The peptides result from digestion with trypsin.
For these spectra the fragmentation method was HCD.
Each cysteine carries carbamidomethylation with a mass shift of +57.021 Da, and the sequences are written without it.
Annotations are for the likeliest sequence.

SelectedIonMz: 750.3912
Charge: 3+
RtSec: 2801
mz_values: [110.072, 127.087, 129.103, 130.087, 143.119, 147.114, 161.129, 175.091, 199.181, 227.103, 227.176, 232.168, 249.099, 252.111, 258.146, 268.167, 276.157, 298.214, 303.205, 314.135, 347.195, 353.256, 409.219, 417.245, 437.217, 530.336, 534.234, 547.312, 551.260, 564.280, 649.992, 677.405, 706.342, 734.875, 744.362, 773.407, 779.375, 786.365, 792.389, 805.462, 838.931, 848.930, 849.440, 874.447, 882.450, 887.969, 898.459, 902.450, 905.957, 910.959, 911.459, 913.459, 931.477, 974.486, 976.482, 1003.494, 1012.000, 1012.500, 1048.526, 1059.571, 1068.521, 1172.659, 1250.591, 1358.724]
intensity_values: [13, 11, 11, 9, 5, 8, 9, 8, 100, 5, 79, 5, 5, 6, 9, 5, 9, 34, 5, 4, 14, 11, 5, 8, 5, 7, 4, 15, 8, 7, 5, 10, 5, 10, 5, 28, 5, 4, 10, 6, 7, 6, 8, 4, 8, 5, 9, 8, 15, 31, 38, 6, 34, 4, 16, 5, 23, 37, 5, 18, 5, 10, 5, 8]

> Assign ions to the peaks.
y1 147.114
y2 276.157
y3 347.195
y5 547.312
y7 773.407
y9 931.477
y10 1059.571
y11 1172.659
y13 1358.724
y16^2 838.931
y17^2 882.450
y18^2 910.959
y19^2 976.482
y20^2 1012.000
b2 227.176
b3 298.214
y1-H2O 129.103
y1-NH3 130.087
y2-H2O 258.146
y9-H2O 913.459
y18-NH3^2 902.450
y20-NH3^2 1003.494
a2 199.181
PE internal 227.103
PES internal 314.135
y18^2 13C 911.459
y20^2 13C 1012.500

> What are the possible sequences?
LLAMGSGNFGEIKGTPESLAEK [0.99]

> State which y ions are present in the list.
y1, y2, y3, y5, y7, y9, y10, y11, y13, y16, y17, y18, y19 and y20.

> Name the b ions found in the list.
b2 and b3.

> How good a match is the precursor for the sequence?
Error in ppm: +4.8 (calculated m/z 750.3876).